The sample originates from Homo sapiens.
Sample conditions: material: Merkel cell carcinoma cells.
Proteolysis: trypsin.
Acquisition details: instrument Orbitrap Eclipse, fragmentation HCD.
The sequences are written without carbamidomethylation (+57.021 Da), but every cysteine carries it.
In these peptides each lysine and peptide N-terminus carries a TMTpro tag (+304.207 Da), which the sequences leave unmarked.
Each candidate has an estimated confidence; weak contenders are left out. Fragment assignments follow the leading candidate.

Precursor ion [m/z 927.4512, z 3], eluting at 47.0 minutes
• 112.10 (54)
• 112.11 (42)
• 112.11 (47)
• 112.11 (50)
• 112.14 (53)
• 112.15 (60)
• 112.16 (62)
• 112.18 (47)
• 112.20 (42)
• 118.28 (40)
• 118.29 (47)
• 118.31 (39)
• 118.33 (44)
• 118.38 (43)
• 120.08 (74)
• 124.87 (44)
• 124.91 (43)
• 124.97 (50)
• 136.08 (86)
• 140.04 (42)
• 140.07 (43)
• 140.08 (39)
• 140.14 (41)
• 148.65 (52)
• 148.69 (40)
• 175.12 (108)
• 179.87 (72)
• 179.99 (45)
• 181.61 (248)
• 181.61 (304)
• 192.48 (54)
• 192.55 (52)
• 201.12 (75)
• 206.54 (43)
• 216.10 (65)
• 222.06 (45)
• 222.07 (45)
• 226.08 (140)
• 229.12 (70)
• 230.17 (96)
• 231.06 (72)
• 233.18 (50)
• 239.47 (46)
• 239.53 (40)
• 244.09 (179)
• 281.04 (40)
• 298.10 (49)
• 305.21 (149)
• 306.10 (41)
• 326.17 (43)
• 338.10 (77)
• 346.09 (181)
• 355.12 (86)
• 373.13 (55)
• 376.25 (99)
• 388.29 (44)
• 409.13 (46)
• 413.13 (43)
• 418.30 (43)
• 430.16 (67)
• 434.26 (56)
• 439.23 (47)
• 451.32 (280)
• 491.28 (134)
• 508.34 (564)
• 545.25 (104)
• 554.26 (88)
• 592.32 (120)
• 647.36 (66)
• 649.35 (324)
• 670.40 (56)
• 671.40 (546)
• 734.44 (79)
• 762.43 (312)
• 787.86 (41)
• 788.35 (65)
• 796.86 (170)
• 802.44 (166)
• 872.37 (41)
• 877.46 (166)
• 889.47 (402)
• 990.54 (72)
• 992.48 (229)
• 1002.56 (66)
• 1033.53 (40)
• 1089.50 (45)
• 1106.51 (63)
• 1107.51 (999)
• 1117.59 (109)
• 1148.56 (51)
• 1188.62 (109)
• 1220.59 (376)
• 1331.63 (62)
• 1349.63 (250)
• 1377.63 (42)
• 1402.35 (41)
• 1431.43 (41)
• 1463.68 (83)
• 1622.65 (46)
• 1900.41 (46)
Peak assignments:
immonium Y 136.08
int(IS) 201.12
int(EN-CO) 216.10
int(EN-H2O) 226.08
int(LD) 229.12
int(DD) 231.06
int(EN) 244.09
cleaved tag 305.21
int(DDD) 346.09
int(ENE-H2O) 355.12
int(ENE) 373.13
b_1 376.25
int(NEAD) 430.16
y_1 451.32
b_2 491.28
y_2 508.34
b_3 592.32
b_4 649.35
y_3 671.40
a_5 734.44
b_5 762.43
y_4 802.44
b_6 877.46
y_5 889.47
b_7 992.48
y_6 1002.56
b_8-H2O 1089.50
b_8 1107.51
y_7 1117.59
y_8 1188.62
b_9 1220.59
b_10-H2O 1331.63
b_10 1349.63
b_11 1463.68
Interpretation: ADTGLDDDIENEADISMYGK
How sure: very high, 99%
Other contenders: none close
Mods: only the fixed ones
Formula: C105[13C]14H188N24[15N]4O45S
Calculated mass: 2779.3355 Da
Mass error: -1.3 ppm
Matched intensity: 63%
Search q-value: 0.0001
Protein: Kinesin-like protein KIF20A (KIF20A, O95235)
Location: 541-560
Organism: Homo sapiens
Looks chimeric with: NEVTLEFHQNDDAEVSLMEVR, charge 3, m/z 927.12; its peaks: y_1 175.12, b_3 647.36, b_6 990.54, y_9 1033.53, y_10 1148.56, y_12 1377.63